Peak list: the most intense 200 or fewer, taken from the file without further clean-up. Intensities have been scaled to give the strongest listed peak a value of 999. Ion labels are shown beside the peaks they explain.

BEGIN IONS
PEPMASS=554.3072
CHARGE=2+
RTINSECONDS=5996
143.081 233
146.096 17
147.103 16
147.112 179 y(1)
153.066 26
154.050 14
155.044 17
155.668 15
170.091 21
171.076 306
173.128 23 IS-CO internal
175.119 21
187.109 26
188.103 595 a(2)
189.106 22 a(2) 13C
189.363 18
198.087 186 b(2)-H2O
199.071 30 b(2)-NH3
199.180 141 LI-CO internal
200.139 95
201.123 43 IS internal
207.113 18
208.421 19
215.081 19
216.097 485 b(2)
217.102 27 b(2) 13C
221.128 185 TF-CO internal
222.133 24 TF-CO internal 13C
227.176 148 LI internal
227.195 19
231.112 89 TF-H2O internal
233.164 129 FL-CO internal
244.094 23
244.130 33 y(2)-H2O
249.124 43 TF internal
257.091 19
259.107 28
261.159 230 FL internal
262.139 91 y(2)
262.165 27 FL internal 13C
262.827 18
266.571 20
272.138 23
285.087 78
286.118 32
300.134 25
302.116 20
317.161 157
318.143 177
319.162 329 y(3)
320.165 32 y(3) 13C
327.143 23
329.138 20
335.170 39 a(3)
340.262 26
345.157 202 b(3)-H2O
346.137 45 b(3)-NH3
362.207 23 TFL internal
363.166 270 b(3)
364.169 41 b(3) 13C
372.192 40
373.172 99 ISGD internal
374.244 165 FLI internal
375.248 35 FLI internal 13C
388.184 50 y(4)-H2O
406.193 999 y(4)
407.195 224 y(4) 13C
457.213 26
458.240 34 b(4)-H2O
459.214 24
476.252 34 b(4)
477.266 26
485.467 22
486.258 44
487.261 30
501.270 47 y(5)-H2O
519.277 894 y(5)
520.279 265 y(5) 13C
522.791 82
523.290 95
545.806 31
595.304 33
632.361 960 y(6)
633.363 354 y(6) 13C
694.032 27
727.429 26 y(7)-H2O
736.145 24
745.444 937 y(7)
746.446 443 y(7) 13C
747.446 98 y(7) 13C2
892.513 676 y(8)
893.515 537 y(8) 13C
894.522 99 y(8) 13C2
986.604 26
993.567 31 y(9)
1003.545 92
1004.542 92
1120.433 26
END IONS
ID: NTFLIISGDK (confidence 99%)
Molecular formula: C50H82N12O16; Theoretical neutral mass: 1106.5972 Da; Mass error: +2.4 ppm; Intensity explained: 82%; Bonds covered: 9 of 9; Neutral mass: 1106.600 Da; Residues the ladder does not order: none

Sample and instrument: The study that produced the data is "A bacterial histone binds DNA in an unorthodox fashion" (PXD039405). Recorded for this sample: organism: Bdellovibrio bacteriovorus; material: cells; extract: whole cell extract; method: Q Exactive, HCD, 120 min gradient. Protein digestion was performed with trypsin. Spectra were acquired by HCD fragmentation.